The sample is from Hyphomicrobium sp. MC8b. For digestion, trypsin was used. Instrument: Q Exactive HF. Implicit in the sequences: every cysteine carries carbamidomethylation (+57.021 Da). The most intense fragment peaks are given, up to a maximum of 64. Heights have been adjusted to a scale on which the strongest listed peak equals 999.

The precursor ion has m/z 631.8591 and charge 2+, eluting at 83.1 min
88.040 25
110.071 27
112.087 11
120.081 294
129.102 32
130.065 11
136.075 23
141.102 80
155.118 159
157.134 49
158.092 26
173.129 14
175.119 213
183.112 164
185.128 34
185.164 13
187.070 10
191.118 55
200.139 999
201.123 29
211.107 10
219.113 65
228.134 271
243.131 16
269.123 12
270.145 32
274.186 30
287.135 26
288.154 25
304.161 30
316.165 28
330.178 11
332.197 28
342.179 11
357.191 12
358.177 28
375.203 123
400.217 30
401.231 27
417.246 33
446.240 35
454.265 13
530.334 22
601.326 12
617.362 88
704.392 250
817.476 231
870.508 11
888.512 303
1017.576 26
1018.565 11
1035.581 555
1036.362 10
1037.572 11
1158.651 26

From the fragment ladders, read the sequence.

A precursor at m/z 631.8591 with charge 2+ means a neutral mass of 1261.704 Da.

y series, C-terminal residue first, counted from water plus a proton (19.018):
y1 175.119: +156.101 = R
y2 304.161: +129.042 = E
y3 417.246: +113.085 = L/I
y4 530.334: +113.088 = L/I
y5 617.362: +87.028 = S
y6 704.392: +87.030 = S
y7 817.476: +113.084 = L/I
y8 888.512: +71.036 = A
y9 1035.581: +147.069 = F
Interval from the last y ion to the full peptide (MH+): 227.13 = a gap consistent with A + R, or L/I + N, or Q + V

b series read N-terminus first; origin at a proton (1.007):
b2 228.134: +227.127 = a gap consistent with A + R, or L/I + N, or Q + V
b3 375.203: +147.069 = F
b4 446.240: +71.037 = A

Result: [gap 227.127]FALSSLLER, incomplete where a mass is shown. L is written for L/I.

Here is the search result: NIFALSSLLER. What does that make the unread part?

NI weighs 227.127, for the gap of 227.127.
Total: 1261.703 Da calculated, 1261.704 Da from the precursor.

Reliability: 99%
Matched peaks: {"imm R-NH3": 112.087, "imm F": 120.081, "internal-AL-CO": 157.134, "y1-NH3": 158.092, "internal-LS-CO": 173.129, "y1": 175.119, "internal-LS-H2O": 183.112, "internal-AL": 185.128, "internal-FA-CO": 191.118, "a2": 200.139, "internal-LS": 201.123, "b2-NH3": 211.107, "internal-FA": 219.113, "b2": 228.134, "internal-LSS-H2O": 270.145, "y2-NH3": 287.135, "internal-LSS": 288.154, "y2": 304.161, "internal-IFA": 332.197, "b3-H2O": 357.191, "b3-NH3": 358.177, "b3": 375.203, "y3-NH3": 400.217, "y3": 417.246, "b4": 446.240, "y4": 530.334, "y5": 617.362, "y6": 704.392, "y7": 817.476, "y8-H2O": 870.508, "y8": 888.512, "y9-H2O": 1017.576, "y9": 1035.581}